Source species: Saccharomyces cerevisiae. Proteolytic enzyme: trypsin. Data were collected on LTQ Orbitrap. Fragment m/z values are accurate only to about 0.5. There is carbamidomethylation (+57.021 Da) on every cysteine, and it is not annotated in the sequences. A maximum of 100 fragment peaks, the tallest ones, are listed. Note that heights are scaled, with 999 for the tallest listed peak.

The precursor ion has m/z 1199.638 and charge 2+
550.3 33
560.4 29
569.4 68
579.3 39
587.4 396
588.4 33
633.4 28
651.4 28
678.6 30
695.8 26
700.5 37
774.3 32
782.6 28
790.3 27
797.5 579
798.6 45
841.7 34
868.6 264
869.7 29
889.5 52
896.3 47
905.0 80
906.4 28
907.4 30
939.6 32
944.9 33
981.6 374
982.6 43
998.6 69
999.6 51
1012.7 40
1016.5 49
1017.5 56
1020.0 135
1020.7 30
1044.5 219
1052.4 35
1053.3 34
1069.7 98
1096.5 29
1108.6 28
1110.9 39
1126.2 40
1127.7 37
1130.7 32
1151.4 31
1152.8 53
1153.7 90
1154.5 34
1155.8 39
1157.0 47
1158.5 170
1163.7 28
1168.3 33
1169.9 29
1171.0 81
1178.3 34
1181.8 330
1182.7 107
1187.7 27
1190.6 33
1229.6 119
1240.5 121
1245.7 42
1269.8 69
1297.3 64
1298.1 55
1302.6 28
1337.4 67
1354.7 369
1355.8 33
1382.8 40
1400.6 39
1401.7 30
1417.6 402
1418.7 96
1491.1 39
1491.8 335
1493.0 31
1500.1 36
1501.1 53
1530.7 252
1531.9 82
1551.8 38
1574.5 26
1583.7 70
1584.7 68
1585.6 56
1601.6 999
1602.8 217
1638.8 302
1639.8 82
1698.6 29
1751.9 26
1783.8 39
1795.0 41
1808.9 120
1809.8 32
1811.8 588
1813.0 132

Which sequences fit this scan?
FIVTEGIFHNSGDLAPLPELTK - 99%

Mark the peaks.
587.4 [y5], 588.4 [y5 13C], 797.5 [y7], 798.6 [y7 13C], 868.6 [y8], 869.7 [y8 13C], 889.5 [b8-H2O], 905.0 [y17++], 907.4 [b8], 981.6 [y9], 982.6 [y9 13C], 1016.5 [a9], 1020.0 [y19++ or b19++], 1044.5 [b9], 1069.7 [y20++], 1096.5 [y10], 1153.7 [y11], 1154.5 [y11 13C], 1158.5 [b10], 1240.5 [y12], 1302.6 [b12], 1354.7 [y13], 1355.8 [y13 13C], 1400.6 [b13-NH3], 1401.7 [b13-NH3 13C], 1417.6 [b13], 1418.7 [b13 13C], 1491.8 [y14], 1493.0 [y14 13C], 1530.7 [b14], 1531.9 [b14 13C], 1583.7 [b15-H2O], 1601.6 [b15], 1602.8 [b15 13C], 1638.8 [y15], 1639.8 [y15 13C], 1751.9 [y16], 1808.9 [y17], 1809.8 [y17 13C], 1811.8 [b17]